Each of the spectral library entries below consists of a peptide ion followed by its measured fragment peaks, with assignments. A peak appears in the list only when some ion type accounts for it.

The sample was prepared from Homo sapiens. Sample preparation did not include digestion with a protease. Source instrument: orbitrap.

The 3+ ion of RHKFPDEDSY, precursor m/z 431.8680
102.06 6 E immonium
110.07 13 H immonium
112.09 7 R-NH3 immonium
120.08 8 F immonium
136.08 100 Y immonium
182.08 39 y1
185.09 4 PD-CO internal
213.09 14 PD internal
269.11 4 y2
277.14 2 b2-NH3
294.17 8 b2
342.13 5 PDE internal
422.26 5 b3
455.73 2 b7^2
457.16 7 PDED internal
513.24 3 b8^2
541.34 5 a4
556.76 2 b9^2
569.33 14 b4
Reliability: 0.99

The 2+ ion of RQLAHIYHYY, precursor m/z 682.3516
110.07 93 H immonium
136.08 30 Y immonium
182.08 6 y1
273.14 30 YH-CO internal
301.13 36 YH internal
303.68 5 b5^2
345.14 10 y2
414.21 3 HIY internal
464.19 6 y3-H2O
469.29 5 b4
482.21 23 y3
589.32 2 b5-NH3
606.35 27 b5
645.26 5 y4
691.44 31 a6
702.40 2 b6-NH3
719.43 52 b6
854.50 23 a7
865.47 5 b7-NH3
882.49 100 b7
1019.55 39 b8
1182.61 7 b9
Reliability: 0.99

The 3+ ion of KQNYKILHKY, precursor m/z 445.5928
101.11 10 a1
110.07 38 H immonium
136.08 100 Y immonium
182.08 38 y1
240.13 19 b2-NH3
310.18 51 y2
354.18 26 b3-NH3
364.24 22 ILH internal
379.25 16 LHK internal
447.24 37 y3
492.33 25 KILH internal
504.79 12 b8-NH3^2
517.24 24 b4-NH3
534.27 12 b4
560.32 29 y4
595.33 9 y9-NH3^2
645.33 12 b5-NH3
662.36 17 b5
673.41 21 y5
1025.59 18 b8
1136.66 18 b9-NH3
1153.68 9 b9
1334.76 66 prec
Reliability: 0.99